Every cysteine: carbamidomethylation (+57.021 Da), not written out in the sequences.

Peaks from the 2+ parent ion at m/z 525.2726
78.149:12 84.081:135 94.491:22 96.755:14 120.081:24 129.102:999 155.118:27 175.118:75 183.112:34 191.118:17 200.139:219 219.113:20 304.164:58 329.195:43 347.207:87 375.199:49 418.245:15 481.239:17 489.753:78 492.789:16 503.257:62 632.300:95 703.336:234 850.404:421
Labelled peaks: 175.118 y1 +R | 304.164 y2 +E | 375.199 y3 +A | 503.257 y4 +Q | 632.300 y5 +E | 703.336 y6 +A | 850.404 y7 +F | 489.753 y8++ +K | 200.139 b2 +AK | 347.207 b3 +F | 418.245 b4 +A | 481.239 y8-NH3++ | 183.112 b2-NH3 | 329.195 b3-H2O | 191.118 internal FA-CO | 219.113 internal FA | 84.081 imm. K-NH3 | 120.081 imm. F
Proposed peptide: AKFAEQAER
Match confidence: very strong
Mods: none; Formula: C45H72N14O15; Theoretical neutral mass: 1048.5302 Da; Neutral mass: 1048.531 Da

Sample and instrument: The sample was sourced from Trichoplax sp. H2. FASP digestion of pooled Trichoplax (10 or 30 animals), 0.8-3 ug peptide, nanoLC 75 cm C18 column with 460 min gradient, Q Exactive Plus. Conditions of this sample: material: whole animals. The peptides come from proteins digested with trypsin. Fragmented by HCD.